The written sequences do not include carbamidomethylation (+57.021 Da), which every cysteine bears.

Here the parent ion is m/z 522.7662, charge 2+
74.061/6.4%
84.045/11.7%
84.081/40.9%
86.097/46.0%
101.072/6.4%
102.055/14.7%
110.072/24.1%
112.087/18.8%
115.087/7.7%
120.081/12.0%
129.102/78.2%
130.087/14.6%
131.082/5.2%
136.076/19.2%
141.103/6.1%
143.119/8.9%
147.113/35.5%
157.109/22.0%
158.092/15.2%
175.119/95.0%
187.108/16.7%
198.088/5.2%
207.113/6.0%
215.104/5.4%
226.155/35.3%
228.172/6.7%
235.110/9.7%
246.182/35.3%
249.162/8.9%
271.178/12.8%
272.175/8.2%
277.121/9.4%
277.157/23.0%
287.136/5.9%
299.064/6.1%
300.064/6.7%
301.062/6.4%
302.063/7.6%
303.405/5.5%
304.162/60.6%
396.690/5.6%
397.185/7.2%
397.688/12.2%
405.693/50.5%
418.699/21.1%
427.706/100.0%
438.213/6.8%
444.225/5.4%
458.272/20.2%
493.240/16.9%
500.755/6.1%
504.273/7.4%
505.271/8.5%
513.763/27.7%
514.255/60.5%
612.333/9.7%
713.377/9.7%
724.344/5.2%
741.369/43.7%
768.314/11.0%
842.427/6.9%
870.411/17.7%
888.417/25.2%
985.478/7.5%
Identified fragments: 175.119 [y1], 304.162 [y2], 888.417 [y7], 741.369 [b6], 870.411 [b7], 157.109 [y1-H2O], 158.092 [y1-NH3], 287.136 [y2-NH3], 724.344 [b6-NH3], 713.377 [a6], 513.763 [p-H2O^2], 514.255 [p-NH3^2], 74.061 [immonium T], 84.045 [immonium E-H2O], 102.055 [immonium E], 112.087 [immonium R-NH3]
Top candidate: RPTWAEER
How sure: near certain, 99%
Bonds covered: 3 of 7
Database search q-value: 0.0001
Protein match: Protein LSM14 homolog A (LSM14A, Q8ND56)
Protein positions: 382-389
Protein's organism: Homo sapiens

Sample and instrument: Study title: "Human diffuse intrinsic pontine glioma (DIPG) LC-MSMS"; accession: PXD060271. This one is from Homo sapiens. Digest: trypsin. Instrument = Q Exactive HF; fragmentation = HCD.